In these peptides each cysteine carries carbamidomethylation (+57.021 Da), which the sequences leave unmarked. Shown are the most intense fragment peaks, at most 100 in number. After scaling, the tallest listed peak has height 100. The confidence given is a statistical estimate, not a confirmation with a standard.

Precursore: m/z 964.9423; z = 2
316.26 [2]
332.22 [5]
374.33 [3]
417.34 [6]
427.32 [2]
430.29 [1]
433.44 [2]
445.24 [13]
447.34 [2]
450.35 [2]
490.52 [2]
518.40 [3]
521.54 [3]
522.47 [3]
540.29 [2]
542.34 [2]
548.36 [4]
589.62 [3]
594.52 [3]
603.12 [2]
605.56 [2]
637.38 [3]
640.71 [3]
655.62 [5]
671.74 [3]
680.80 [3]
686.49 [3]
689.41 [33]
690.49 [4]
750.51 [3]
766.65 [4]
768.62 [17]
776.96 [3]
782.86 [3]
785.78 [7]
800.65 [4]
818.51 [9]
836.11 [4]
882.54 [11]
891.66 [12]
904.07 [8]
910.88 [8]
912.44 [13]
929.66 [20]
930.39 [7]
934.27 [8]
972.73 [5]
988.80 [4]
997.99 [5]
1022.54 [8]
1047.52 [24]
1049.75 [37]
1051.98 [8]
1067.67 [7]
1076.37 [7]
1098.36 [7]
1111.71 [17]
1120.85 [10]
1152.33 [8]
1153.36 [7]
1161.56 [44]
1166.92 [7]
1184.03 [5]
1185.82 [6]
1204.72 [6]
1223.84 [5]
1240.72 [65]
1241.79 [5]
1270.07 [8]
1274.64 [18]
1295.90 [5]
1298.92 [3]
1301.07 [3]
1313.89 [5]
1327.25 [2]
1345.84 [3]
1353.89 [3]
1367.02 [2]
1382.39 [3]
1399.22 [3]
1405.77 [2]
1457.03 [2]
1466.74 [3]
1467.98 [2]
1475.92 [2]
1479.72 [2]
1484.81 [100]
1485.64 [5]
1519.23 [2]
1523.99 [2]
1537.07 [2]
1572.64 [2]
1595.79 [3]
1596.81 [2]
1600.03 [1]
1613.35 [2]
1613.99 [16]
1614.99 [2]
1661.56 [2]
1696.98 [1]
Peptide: DTDIPLLNTQEPM[Oxidation]EPAE 99%
PTMs: oxidation on M13
Formula: C81H129N19O33S
Theoretical neutral mass: 1927.8721 Da
Intensity explained: 52%
Backbone bonds with an ion: 9 of 16
Species: Homo sapiens
Precursor neutral mass: 1927.870 Da
Explained peaks: y3 = 316.26 | y6 = 689.41 | y7 = 818.51 | y9 = 1047.52 | y10 = 1161.56 | y11 = 1274.64 | y13 = 1484.81 | b3 = 332.22 | b5 = 542.34 | b7 = 768.62 | b8 = 882.54 | b10 = 1111.71 | b11 = 1240.72 | b14 = 1613.99 | b6-H2O = 637.38 | b7-H2O = 750.51 | b14-H2O = 1595.79 | a4 = 417.34 | y4 or b4 = 445.24 | y6 M+1 = 690.49 | b11 M+1 = 1241.79 | y13 M+1 = 1485.64 | b14 M+1 = 1614.99

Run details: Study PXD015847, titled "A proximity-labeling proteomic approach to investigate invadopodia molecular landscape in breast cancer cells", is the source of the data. Species: Homo sapiens. Sample conditions: strain: MDA-MB-231; material: cells; extract: avidin pulldown of biotinylated proteins. The digestion used trypsin. The spectra were recorded on LTQ Orbitrap Velos. Fragments were measured at unit resolution, so match them within 0.5 m/z.